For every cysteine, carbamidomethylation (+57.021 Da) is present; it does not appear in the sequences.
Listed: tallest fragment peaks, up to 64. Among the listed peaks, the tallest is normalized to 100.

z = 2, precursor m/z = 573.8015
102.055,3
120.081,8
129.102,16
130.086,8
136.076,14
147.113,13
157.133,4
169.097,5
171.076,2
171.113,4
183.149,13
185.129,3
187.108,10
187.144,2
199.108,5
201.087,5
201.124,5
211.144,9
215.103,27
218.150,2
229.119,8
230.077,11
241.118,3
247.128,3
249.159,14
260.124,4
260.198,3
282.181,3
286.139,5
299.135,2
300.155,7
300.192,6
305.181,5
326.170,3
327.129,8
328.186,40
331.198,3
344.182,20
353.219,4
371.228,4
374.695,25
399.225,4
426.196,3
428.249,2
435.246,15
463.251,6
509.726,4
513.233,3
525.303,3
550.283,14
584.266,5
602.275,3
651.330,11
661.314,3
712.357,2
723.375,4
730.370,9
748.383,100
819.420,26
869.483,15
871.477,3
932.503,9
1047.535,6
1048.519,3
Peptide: VDLAPTSGTSAK (secure)
Modifications: none
Elemental formula: C48H83N13O19
Theoretical neutral mass: 1145.5928 Da
Backbone bonds with an ion: 10 of 11
Source protein: Peroxisomal multifunctional enzyme type 2 (HSD17B4, P51659)
Protein positions: 603-614
Species: Homo sapiens
Interpreted peaks:
102.055,3 unassigned
120.081,8 unassigned
129.102,16 y1-H2O
130.086,8 y1-NH3
136.076,14 unassigned
147.113,13 y1
157.133,4 internal LA-CO
169.097,5 internal AP
171.076,2 unassigned
171.113,4 internal PT-CO
183.149,13 unassigned
185.129,3 internal LA
187.108,10 a2
187.144,2 unassigned
199.108,5 internal PT
201.087,5 unassigned
201.124,5 y2-NH3
211.144,9 unassigned
215.103,27 b2
218.150,2 y2
229.119,8 internal DL
230.077,11 unassigned
241.118,3 unassigned
247.128,3 unassigned
249.159,14 unassigned
260.124,4 internal TSA
260.198,3 unassigned
282.181,3 internal LAP
286.139,5 internal PTS
299.135,2 unassigned
300.155,7 internal DLA
300.192,6 a3
305.181,5 y3
326.170,3 y7 2+
327.129,8 unassigned
328.186,40 b3
331.198,3 unassigned
344.182,20 unassigned
353.219,4 unassigned
371.228,4 a4
374.695,25 y8 2+
399.225,4 b4
426.196,3 unassigned
428.249,2 unassigned
435.246,15 unassigned
463.251,6 y5
509.726,4 unassigned
513.233,3 unassigned
525.303,3 unassigned
550.283,14 y6
584.266,5 unassigned
602.275,3 unassigned
651.330,11 y7
661.314,3 unassigned
712.357,2 unassigned
723.375,4 unassigned
730.370,9 y8-H2O
748.383,100 y8
819.420,26 y9
869.483,15 unassigned
871.477,3 unassigned
932.503,9 y10
1047.535,6 y11
1048.519,3 unassigned

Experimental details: The sample was taken from Homo sapiens. Fragment ions were generated by HCD.